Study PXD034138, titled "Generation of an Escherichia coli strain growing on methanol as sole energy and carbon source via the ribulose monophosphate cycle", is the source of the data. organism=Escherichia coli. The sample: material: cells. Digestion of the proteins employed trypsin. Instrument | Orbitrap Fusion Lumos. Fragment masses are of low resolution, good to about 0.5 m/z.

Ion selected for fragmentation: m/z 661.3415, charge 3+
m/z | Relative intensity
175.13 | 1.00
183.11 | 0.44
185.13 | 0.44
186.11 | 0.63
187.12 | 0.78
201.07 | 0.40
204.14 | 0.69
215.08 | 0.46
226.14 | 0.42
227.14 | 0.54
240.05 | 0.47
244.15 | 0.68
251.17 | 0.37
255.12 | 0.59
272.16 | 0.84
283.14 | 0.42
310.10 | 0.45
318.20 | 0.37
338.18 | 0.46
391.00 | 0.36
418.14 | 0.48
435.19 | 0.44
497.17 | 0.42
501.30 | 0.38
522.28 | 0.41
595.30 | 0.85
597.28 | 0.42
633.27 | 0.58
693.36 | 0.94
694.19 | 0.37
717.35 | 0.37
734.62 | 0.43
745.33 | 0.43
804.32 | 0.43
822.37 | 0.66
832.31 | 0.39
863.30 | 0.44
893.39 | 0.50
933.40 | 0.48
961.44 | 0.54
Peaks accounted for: 175.13 is y1, 338.18 is y2, 522.28 is y4, 693.36 is y6, 822.37 is y7, 893.39 is y8, 227.14 is b2, 745.33 is b6, 961.44 is b8, 694.19 is y6 isotope
Leading candidate: LLNRFTSEQAEGNAIYR
P(correct): 99%
Elemental formula: C86H136N26O28
Calculated mass: 1981.0017 Da
Cleavages seen: 9 of 16
Source protein: Chromosome partition protein MukF (mukF, Q8XDG2)
Residues: 86-102
Species: Escherichia coli
Observed mass: 1981.003 Da